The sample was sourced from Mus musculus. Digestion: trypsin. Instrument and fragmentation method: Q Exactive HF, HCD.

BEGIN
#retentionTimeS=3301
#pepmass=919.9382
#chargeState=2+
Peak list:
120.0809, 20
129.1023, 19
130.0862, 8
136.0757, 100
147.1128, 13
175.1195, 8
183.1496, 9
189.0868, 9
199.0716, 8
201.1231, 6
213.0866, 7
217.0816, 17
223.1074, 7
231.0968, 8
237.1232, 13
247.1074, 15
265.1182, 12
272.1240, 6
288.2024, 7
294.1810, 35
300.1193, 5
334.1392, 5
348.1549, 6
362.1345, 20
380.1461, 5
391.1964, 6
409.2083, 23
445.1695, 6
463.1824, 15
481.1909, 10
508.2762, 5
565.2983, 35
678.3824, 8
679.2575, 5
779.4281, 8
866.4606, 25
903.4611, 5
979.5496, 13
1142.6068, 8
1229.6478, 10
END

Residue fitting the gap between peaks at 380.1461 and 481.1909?
Here the gap is 101.0448, a match for threonine (T) with its residue mass of 101.0477.

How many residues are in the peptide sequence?
16 amino acid residues.

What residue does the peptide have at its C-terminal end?
K, that is, lysine.

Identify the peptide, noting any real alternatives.
DTYTESYISTIGVDFK
Match confidence: 99%

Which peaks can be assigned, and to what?
120.0809 F immonium; 129.1023 y1-H2O; 130.0862 y1-NH3; 136.0757 Y immonium; 147.1128 y1; 189.0868 a2; 199.0716 b2-H2O; 201.1231 internal-IS; 213.0866 internal-TE-H2O; 217.0816 b2; 231.0968 internal-TE; 237.1232 internal-TY-CO; 247.1074 internal-TY-H2O; 265.1182 internal-TY; 272.1240 internal-GVD; 294.1810 y2; 362.1345 b3-H2O; 380.1461 b3; 391.1964 y3-H2O; 409.2083 y3; 463.1824 b4-H2O; 481.1909 b4; 508.2762 y4; 565.2983 y5; 678.3824 y6; 679.2575 b6-H2O; 779.4281 y7; 866.4606 y8; 979.5496 y9; 1142.6068 y10; 1229.6478 y11